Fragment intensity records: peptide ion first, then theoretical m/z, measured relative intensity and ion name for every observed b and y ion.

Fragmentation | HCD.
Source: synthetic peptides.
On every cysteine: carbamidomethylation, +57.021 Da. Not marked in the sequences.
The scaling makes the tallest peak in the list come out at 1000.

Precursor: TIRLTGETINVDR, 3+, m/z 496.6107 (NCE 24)
- 175.119/56 [y1]
- 186.124/9 [b3^2]
- 195.111/2 [y3^2]
- 215.139/67 [b2]
- 252.132/29 [y4^2]
- 290.146/72 [y2]
- 293.190/12 [b5^2]
- 308.674/67 [y5^2]
- 321.700/5 [b6^2]
- 359.198/32 [y6^2]
- 371.240/19 [b3]
- 386.222/42 [b7^2]
- 389.214/153 [y3]
- 436.745/110 [b8^2]
- 452.230/4 [y8^2]
- 484.324/21 [b4]
- 493.287/15 [b9^2]
- 503.257/1000 [y4]
- 550.309/10 [b10^2]
- 585.372/46 [b5]
- 599.843/8 [b11^2]
- 616.341/196 [y5]
- 637.347/88 [y11^2]
- 642.393/51 [b6]
- 693.889/7 [y12^2]
- 717.389/108 [y6]
- 771.436/224 [b7]
- 846.432/4 [y7]
- 872.484/360 [b8]
- 903.453/8 [y8]
- 985.568/40 [b9]
- 1099.611/9 [b10]

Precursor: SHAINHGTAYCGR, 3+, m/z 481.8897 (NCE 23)
- 175.119/6 [y1]
- 225.098/496 [b2]
- 232.140/7 [y2]
- 278.121/13 [y4^2]
- 296.135/76 [b3]
- 313.639/7 [y5^2]
- 330.664/213 [b6^2]
- 359.175/204 [b7^2]
- 392.171/44 [y3]
- 409.219/20 [b4]
- 409.699/195 [b8^2]
- 445.217/93 [b9^2]
- 461.203/73 [y8^2]
- 518.225/81 [y9^2]
- 523.262/84 [b5]
- 526.749/19 [b10^2]
- 555.234/117 [y4]
- 574.767/122 [y10^2]
- 606.764/13 [b11^2]
- 610.285/1000 [y11^2]
- 626.271/176 [y5]
- 660.321/21 [b6]
- 678.815/14 [y12^2]
- 727.319/142 [y6]
- 784.341/198 [y7]
- 921.400/7 [y8]

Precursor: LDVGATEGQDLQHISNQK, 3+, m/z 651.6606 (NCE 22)
- 147.113/5 [y1]
- 229.118/203 [b2]
- 328.187/84 [b3]
- 363.698/5 [y6^2]
- 385.208/31 [b4]
- 389.214/5 [y3]
- 427.728/4 [y7^2]
- 456.245/72 [b5]
- 476.246/29 [y4]
- 484.270/16 [y8^2]
- 541.783/14 [y9^2]
- 557.293/22 [b6]
- 589.330/17 [y5]
- 605.812/10 [y10^2]
- 634.323/184 [y11^2]
- 686.336/18 [b7]
- 698.844/183 [y12^2]
- 726.389/19 [y6]
- 743.357/4 [b8]
- 749.368/503 [y13^2]
- 784.887/217 [y14^2]
- 813.398/1000 [y15^2]
- 862.932/418 [y16^2]
- 871.416/3 [b9]
- 920.445/195 [y17^2]
- 967.532/8 [y8]
- 986.443/6 [b10]
- 1082.559/6 [y9]
- 1267.639/5 [y11]

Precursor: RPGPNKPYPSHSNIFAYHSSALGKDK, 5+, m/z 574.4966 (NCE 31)
- 147.113/395 [y1]
- 254.161/1000 [b2]
- 262.140/205 [y2]
- 311.183/375 [b3]
- 325.690/53 [b6^2]
- 374.217/116 [b7^2]
- 403.224/96 [y8^2]
- 411.216/207 [b11^3]
- 440.227/267 [b12^3]
- 447.256/205 [y4]
- 455.748/212 [b8^2]
- 471.754/310 [y9^2]
- 478.241/491 [b13^3]
- 515.936/237 [b14^3]
- 522.278/759 [b5]
- 547.791/211 [b10^2]
- 553.285/291 [y10^2]
- 560.340/146 [y5]
- 588.637/178 [b16^3]
- 588.804/242 [y11^2]
- 592.301/109 [y16^3]
- 616.320/376 [b11^2]
- 621.311/153 [y17^3]
- 631.377/201 [y6]
- 650.373/911 [b6]
- 653.662/839 [y18^3]
- 662.338/588 [y12^2]
- 708.017/175 [y19^3]
- 716.858/202 [b13^2]
- 717.689/113 [b19^3]
- 718.409/401 [y7]
- 718.880/191 [y13^2]
- 740.367/427 [y20^3]
- 770.379/156 [b21^3]
- 773.400/165 [b14^2]
- 775.902/156 [y14^2]
- 805.441/657 [y8]
- 819.418/309 [y15^2]
- 882.452/324 [b16^2]
- 942.500/154 [y9]
- 963.984/111 [b17^2]
- 979.990/340 [y18^2]

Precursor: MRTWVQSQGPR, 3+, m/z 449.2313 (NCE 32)
- 136.589/8 [y2^2]
- 165.100/10 [y3^2]
- 175.119/121 [y1]
- 229.130/8 [y4^2]
- 272.172/86 [y2]
- 272.646/7 [y5^2]
- 288.142/176 [b4^2]
- 288.149/176 [b2]
- 329.193/416 [y3]
- 337.676/20 [b5^2]
- 389.197/100 [b3]
- 401.705/9 [b6^2]
- 457.252/248 [y4]
- 479.249/18 [y8^2]
- 509.250/20 [b8^2]
- 529.773/53 [y9^2]
- 537.761/7 [b9^2]
- 544.284/1000 [y5]
- 575.276/829 [b4]
- 586.287/6 [b10^2]
- 607.823/52 [y10^2]
- 672.342/452 [y6]
- 674.344/490 [b5]
- 771.411/16 [y7]
- 802.403/105 [b6]
- 889.435/14 [b7]
- 1058.538/9 [y9]

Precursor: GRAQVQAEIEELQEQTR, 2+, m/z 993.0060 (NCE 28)
- 175.119/808 [y1]
- 214.130/348 [b2]
- 276.167/160 [y2]
- 285.167/277 [b3]
- 404.225/899 [y3]
- 512.294/141 [b5]
- 533.268/203 [y4]
- 640.353/163 [b6]
- 661.326/266 [y5]
- 711.390/290 [b7]
- 774.410/844 [y6]
- 840.432/880 [b8]
- 903.453/771 [y7]
- 953.516/313 [b9]
- 1032.496/416 [y8]
- 1082.559/684 [b10]
- 1145.580/895 [y9]
- 1211.601/1000 [b11]
- 1274.622/482 [y10]
- 1324.686/366 [b12]
- 1345.659/543 [y11]
- 1452.744/357 [b13]
- 1473.718/565 [y12]
- 1572.786/298 [y13]
- 1581.787/687 [b14]
- 1771.882/312 [y15]

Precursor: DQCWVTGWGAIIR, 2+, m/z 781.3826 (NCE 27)
- 175.119/105 [y1]
- 244.093/248 [b2]
- 288.203/106 [y2]
- 401.287/82 [y3]
- 404.123/450 [b3]
- 472.324/61 [y4]
- 529.346/343 [y5]
- 590.203/145 [b4]
- 659.840/131 [y11^2]
- 689.271/95 [b5]
- 715.425/146 [y6]
- 772.446/513 [y7]
- 790.319/50 [b6]
- 873.494/1000 [y8]
- 972.562/642 [y9]
- 1158.642/423 [y10]
- 1318.672/261 [y11]

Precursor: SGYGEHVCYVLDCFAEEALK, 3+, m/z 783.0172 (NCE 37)
- 145.061/114 [b2]
- 147.113/1000 [y1]
- 260.197/299 [y2]
- 331.234/311 [y3]
- 460.277/246 [y4]
- 576.743/102 [b10^2]
- 589.319/278 [y5]
- 631.247/307 [b6]
- 660.356/639 [y6]
- 730.315/627 [b7]
- 807.425/445 [y7]
- 890.346/739 [b8]
- 967.455/294 [y8]
- 1053.409/696 [b9]
- 1082.482/579 [y9]
- 1152.478/403 [b10]
- 1195.566/204 [y10]

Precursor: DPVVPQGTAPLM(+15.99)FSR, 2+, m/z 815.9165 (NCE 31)
- 175.119/24 [y1]
- 213.087/135 [b2]
- 262.151/11 [y2]
- 312.155/1000 [b3]
- 409.219/19 [y3]
- 411.224/250 [b4]
- 508.277/8 [b5]
- 556.255/11 [y4]
- 562.282/15 [y10^2]
- 610.808/360 [y11^2]
- 660.342/53 [y12^2]
- 669.339/8 [y5]
- 766.392/115 [y6]
- 794.404/10 [b8]
- 837.429/42 [y7]
- 938.476/29 [y8]
- 995.498/162 [y9]
- 1123.556/43 [y10]
- 1220.609/919 [y11]
- 1319.678/40 [y12]
- 1418.746/7 [y13]

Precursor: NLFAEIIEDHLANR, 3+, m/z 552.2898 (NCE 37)
- 175.119/138 [y1]
- 228.134/274 [b2]
- 289.162/129 [y2]
- 305.675/106 [y5^2]
- 360.199/327 [y3]
- 363.188/65 [y6^2]
- 375.203/156 [b3]
- 427.709/97 [y7^2]
- 473.283/333 [y4]
- 484.251/301 [y8^2]
- 540.793/152 [y9^2]
- 605.315/83 [y10^2]
- 610.342/994 [y5]
- 640.833/129 [y11^2]
- 714.367/30 [y12^2]
- 725.369/453 [y6]
- 854.411/1000 [y7]
- 967.496/942 [y8]
- 1080.580/247 [y9]
- 1209.622/115 [y10]
- 1280.659/33 [y11]

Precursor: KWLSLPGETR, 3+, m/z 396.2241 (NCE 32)
- 158.094/46 [b2^2]
- 175.119/155 [y1]
- 276.167/484 [y2]
- 280.145/726 [y5^2]
- 315.182/36 [b2]
- 405.209/103 [y3]
- 428.266/65 [b3]
- 462.231/1000 [y4]
- 515.298/222 [b4]
- 559.283/836 [y5]
- 628.382/100 [b5]

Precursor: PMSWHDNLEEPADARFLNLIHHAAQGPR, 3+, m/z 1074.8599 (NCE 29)
- 175.119/60 [y1]
- 229.101/66 [b2]
- 316.133/178 [b3]
- 502.212/94 [b4]
- 599.326/99 [y6]
- 639.271/162 [b5]
- 736.385/118 [y7]
- 754.298/161 [b6]
- 850.976/1000 [y15^2]
- 873.444/58 [y8]
- 992.535/454 [y18^2]
- 1057.056/150 [y19^2]
- 1110.467/107 [b9]
- 1121.577/142 [y20^2]
- 1235.141/204 [y22^2]
- 1239.510/139 [b10]
- 1292.654/267 [y23^2]
- 1361.184/108 [y24^2]
- 1522.627/133 [b13]